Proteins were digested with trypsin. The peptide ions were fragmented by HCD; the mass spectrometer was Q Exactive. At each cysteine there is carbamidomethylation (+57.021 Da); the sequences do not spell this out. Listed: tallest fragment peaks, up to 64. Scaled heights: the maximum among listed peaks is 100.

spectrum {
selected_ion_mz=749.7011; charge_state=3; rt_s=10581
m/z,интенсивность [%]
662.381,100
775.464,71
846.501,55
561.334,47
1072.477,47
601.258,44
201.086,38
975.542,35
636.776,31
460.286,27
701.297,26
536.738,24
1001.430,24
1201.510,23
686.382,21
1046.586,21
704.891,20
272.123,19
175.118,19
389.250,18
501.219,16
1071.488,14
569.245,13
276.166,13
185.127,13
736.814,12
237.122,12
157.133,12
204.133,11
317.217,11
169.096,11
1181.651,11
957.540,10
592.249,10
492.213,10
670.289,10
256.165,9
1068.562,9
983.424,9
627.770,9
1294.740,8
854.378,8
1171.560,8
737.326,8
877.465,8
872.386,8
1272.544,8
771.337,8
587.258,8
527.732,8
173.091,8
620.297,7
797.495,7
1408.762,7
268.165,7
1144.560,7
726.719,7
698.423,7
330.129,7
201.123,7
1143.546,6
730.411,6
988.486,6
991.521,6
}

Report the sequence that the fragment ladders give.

Taking the precursor at m/z 749.7011 with its charge of 3+, we get a neutral mass of 2246.081 Da.

y series, read from the C-terminus, starting from water plus a proton (19.018):
y1 175.118: +156.100 = R
y2 276.166: +101.048 = T
y3 389.250: +113.084 = L/I
y4 460.286: +71.036 = A
y5 561.334: +101.048 = T
y6 662.381: +101.047 = T
y7 775.464: +113.083 = L/I
y8 846.501: +71.037 = A
y9 975.542: +129.041 = E
y10 1046.586: +71.044 = A
Step from the last y ion to MH+: 1200.50 = a stretch of undetermined residues

With a proton (1.007) as the starting point, the b ladder from the N-terminus reads:
b? 569.245: +568.238 = a stretch of undetermined residues
b? 670.289: +101.044 = T
b? 771.337: +101.048 = T
b? 872.386: +101.049 = T
b? 1001.430: +129.044 = E
b? 1072.477: +71.047 = A
b? 1201.510: +129.033 = E
b? 1272.544: +71.034 = A

From these steps alone: {568.238}TTTEAEAEALTTALTR. L = Leu or Ile.

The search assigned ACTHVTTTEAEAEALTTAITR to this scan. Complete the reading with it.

AC(cam)THV weighs 568.243, for the gap of 568.238.
Peptide mass: 2246.085 Da (calculated).

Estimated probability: 0.99
Annotation:
y1 175.12
y2 276.17
y3 389.25
y4 460.29
y5 561.33
y6 662.38
y7 775.46
y8 846.50
y9 975.54
y10 1046.59
b5 569.25
b6 670.29
b7 771.34
b8 872.39
b9 1001.43
b9 2+ 501.22
b10 1072.48
b10 2+ 536.74
b11 1201.51
b11 2+ 601.26
b12 1272.54
b12 2+ 636.78
b13 2+ 701.30
b14 2+ 736.81
y9-H2O 957.54
b8-H2O 854.38
b9-H2O 983.42
b9-H2O 2+ 492.21
b10-H2O 2+ 527.73
b11-H2O 2+ 592.25
b12-H2O 2+ 627.77
int AL-CO 157.13
int TA 173.09
int AL 185.13
int EA 201.09
int VT 201.12
int AEA 272.12
int EAE 330.13